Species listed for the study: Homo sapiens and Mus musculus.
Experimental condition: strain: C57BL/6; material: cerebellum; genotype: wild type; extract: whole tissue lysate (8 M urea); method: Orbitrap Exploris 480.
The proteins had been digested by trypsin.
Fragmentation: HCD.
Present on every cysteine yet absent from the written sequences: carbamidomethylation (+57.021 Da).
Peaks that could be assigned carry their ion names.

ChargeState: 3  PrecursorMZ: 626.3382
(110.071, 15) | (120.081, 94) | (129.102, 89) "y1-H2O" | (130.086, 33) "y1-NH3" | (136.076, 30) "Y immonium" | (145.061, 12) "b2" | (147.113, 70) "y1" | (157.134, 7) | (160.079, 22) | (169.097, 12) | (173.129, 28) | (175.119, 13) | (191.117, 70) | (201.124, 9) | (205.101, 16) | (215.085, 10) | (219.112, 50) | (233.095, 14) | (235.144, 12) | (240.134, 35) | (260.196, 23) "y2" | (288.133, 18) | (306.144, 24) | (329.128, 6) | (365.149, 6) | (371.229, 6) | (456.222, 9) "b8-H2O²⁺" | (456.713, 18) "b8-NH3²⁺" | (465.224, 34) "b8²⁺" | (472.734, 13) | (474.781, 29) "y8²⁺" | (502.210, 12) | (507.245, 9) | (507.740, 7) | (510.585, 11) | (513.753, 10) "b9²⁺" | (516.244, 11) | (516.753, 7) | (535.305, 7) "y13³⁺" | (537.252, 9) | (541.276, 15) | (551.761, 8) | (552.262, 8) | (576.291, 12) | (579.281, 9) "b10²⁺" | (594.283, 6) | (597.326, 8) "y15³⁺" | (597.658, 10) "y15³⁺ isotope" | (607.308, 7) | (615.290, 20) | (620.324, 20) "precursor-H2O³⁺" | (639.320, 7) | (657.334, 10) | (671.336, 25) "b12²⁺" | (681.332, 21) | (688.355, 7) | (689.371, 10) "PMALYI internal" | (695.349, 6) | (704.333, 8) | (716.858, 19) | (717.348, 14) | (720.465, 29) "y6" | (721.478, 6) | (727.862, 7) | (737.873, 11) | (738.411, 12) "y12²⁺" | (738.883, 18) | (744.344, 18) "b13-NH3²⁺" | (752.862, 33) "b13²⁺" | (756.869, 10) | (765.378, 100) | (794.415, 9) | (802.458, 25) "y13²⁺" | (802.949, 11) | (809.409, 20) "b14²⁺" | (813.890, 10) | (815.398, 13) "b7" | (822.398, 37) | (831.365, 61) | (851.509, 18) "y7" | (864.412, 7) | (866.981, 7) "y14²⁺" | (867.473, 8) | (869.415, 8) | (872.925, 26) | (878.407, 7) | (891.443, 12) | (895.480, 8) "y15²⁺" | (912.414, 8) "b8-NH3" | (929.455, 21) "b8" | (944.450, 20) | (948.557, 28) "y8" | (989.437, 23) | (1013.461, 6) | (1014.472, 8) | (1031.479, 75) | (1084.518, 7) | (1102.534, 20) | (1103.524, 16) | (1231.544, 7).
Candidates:
  SGEQERKNPMALYILK	very strong
Modifications: none
Theoretical neutral mass: 1875.9877 Da
Precursor error: +2.7 ppm
Bonds covered: 12 of 15
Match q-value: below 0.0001
Stretches of unproven order: E5-K7, A11-L12